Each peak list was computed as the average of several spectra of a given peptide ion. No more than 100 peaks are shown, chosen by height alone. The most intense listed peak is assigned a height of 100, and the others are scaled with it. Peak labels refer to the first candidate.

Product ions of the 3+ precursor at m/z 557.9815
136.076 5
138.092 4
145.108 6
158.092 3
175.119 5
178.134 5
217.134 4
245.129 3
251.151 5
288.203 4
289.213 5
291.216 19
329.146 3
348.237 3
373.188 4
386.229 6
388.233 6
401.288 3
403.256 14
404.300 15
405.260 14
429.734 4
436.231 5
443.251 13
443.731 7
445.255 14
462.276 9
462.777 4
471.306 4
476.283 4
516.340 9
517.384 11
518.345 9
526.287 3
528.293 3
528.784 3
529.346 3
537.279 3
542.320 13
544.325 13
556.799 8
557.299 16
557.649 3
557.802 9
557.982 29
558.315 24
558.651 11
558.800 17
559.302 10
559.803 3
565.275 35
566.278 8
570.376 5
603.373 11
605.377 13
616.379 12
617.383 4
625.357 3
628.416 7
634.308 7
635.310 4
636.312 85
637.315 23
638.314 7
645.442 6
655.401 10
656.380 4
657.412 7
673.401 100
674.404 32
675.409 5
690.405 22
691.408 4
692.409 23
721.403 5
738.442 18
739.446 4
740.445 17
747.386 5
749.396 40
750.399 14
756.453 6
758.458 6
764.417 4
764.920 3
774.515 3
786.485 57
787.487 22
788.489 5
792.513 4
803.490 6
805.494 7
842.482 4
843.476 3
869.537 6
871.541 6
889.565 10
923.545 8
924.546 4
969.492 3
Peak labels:
m/z 175.119: y1 +R
m/z 288.203: y2 +L
m/z 401.288: y3 +L
m/z 529.346: y4 +Q
m/z 616.379: y5 +S
m/z 673.401: y6 +G
m/z 786.485: y7 +L
m/z 923.545: y8 +H
m/z 462.276: y8++
m/z 436.231: b2 +[iTRAQ4plex]-YQ
m/z 565.275: b3 +E
m/z 636.312: b4 +A
m/z 749.396: b5 +L
m/z 443.731: b6++ +H
m/z 528.784: b8++ +LG
m/z 158.092: y1-NH3
m/z 656.380: y6-NH3
m/z 537.279: a3
m/z 721.403: a5
m/z 557.982: prec+++
m/z 251.151: internal LH
m/z 329.146: internal QEA
m/z 136.076: Imm-Y
m/z 145.108: intact tag
m/z 462.777: y8++ isotope
m/z 558.315: prec+++ isotope
m/z 558.651: prec+++ 2nd isotope
m/z 566.278: b3 isotope
m/z 617.383: y5 isotope
m/z 637.315: b4 isotope
m/z 638.314: b4 2nd isotope
m/z 674.404: y6 isotope
m/z 675.409: y6 2nd isotope
m/z 750.399: b5 isotope
m/z 787.487: y7 isotope
m/z 788.489: y7 2nd isotope
m/z 924.546: y8 isotope
Proposed peptide: [iTRAQ4plex]-YQEALHLGSQLLR (0.99)
Monoisotopic mass: 1670.9226 Da | Bonds covered: 11 of 12 | Residues whose order the peaks leave open: Y1-Q2

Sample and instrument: The sample analysed here came from Plasmodium falciparum. Fragmentation technique: HCD.